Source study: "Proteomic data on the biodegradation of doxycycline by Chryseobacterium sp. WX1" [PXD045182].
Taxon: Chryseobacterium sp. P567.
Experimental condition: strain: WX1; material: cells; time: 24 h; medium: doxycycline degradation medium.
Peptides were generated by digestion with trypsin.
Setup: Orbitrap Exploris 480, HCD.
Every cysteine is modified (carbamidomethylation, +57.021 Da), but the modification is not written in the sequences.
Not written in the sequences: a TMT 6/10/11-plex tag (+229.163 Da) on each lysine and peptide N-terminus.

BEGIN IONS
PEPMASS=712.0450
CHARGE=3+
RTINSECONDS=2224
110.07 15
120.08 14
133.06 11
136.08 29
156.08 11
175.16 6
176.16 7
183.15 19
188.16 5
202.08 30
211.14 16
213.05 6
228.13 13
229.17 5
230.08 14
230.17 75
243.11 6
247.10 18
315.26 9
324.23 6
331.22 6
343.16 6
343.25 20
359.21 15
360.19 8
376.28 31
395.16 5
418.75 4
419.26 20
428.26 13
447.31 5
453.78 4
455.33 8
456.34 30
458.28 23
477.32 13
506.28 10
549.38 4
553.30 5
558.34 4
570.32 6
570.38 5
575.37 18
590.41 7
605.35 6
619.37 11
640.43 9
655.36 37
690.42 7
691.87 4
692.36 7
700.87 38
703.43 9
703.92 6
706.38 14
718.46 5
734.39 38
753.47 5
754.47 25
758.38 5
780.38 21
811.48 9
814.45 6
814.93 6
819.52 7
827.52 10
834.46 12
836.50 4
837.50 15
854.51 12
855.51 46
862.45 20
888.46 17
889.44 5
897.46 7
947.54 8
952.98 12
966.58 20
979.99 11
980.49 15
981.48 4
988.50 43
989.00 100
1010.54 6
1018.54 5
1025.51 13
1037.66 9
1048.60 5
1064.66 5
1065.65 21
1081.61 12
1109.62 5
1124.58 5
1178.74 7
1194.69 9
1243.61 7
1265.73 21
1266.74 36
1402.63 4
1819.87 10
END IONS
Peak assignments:
m/z 376.28: y1
m/z 447.31: y2
m/z 575.37: y3
m/z 897.46: y6
m/z 1010.54: y7
m/z 1109.62: y8
m/z 700.87: y10++
m/z 758.38: y11++
m/z 814.93: y12++
m/z 888.46: y13++
m/z 359.21: b1
m/z 506.28: b2
m/z 619.37: b3
m/z 734.39: b4
m/z 862.45: b5
m/z 1025.51: b6
m/z 1124.58: b7
m/z 558.34: y3-NH3
m/z 691.87: y10-H2O++
m/z 692.36: y10-NH3++
m/z 331.22: a1
m/z 834.46: a5
m/z 706.38: prec-NH3+++
m/z 120.08: Imm-F
m/z 136.08: Imm-Y
m/z 230.17: whole tag
ID: EFLDQYVIGQDQAK, carrying a sodium ion in place of a proton (+21.982 Da) at an undetermined site - 0.90